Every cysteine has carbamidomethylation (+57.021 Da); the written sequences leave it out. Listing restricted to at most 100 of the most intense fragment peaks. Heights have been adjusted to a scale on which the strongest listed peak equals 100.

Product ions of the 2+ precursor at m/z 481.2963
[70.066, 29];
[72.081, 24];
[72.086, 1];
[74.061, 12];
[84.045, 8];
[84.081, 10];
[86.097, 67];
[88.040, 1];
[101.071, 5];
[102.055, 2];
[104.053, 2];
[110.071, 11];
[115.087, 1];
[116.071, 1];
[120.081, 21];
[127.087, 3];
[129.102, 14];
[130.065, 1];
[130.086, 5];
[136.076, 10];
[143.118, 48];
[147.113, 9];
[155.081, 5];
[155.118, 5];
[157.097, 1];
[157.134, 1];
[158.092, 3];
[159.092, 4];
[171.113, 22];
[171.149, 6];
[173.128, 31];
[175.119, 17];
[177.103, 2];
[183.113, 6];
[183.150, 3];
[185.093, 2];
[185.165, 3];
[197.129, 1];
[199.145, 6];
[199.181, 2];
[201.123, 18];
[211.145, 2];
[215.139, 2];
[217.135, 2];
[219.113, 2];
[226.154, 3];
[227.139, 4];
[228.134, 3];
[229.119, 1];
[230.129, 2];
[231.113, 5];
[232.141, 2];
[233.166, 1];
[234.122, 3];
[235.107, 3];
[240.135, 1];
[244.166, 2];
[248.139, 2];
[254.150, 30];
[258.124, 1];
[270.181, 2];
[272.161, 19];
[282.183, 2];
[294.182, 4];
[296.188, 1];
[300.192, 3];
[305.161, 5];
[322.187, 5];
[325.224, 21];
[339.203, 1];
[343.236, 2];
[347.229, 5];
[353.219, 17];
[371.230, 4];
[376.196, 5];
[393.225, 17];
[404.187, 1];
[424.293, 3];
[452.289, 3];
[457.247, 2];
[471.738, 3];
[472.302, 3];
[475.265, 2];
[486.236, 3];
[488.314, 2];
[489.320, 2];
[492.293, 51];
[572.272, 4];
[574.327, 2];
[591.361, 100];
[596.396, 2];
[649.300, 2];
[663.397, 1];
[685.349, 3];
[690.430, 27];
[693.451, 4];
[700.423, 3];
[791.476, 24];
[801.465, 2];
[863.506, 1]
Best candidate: GLTVVVAFR
Conf.: 0.99
Mods: none | Theoretical neutral mass: 960.5757 Da | Precursor mass error: +2.5 ppm | Intensity explained: 71% | Cleavages seen: 7 of 8 | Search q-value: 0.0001 | Protein match: Farnesyl pyrophosphate synthase (FDPS, P14324) | Measured neutral mass: 960.578 Da | Residues whose order the peaks leave open: G1-L2
Peak labels:
imm. V: 72.081
imm. T: 74.061
imm. L/I: 86.097
imm. F: 120.081
a2: 143.118
y1-NH3: 158.092
b2: 171.113
internal-VV-CO: 171.149
internal-TV-CO: 173.128
y1: 175.119
internal-TV-H2O: 183.113
internal-LT-H2O: 197.129
internal-VV: 199.145
internal-TV: 201.123
internal-LT: 215.139
internal-AF: 219.113
a3: 244.166
b3-H2O: 254.150
internal-VVA: 270.181
b3: 272.161
internal-TVV-H2O: 282.183
y5++: 296.188
internal-TVV: 300.192
y2-NH3: 305.161
y2: 322.187
a4: 343.236
b4-H2O: 353.219
b4: 371.230
y3-NH3: 376.196
y3: 393.225
b5-H2O: 452.289
y4-NH3: 475.265
y4: 492.293
y5: 591.361
y6: 690.430
y7: 791.476

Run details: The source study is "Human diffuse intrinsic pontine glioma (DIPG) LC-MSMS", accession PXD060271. Sample from Homo sapiens. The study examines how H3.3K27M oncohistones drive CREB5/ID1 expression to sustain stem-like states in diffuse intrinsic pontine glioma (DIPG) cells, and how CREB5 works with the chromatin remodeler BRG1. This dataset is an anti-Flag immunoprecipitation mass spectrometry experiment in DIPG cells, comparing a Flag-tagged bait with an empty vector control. Experimental condition: material: cells; extract: anti-Flag immunoprecipitation. Digestion: trypsin. Setup: Q Exactive HF, HCD.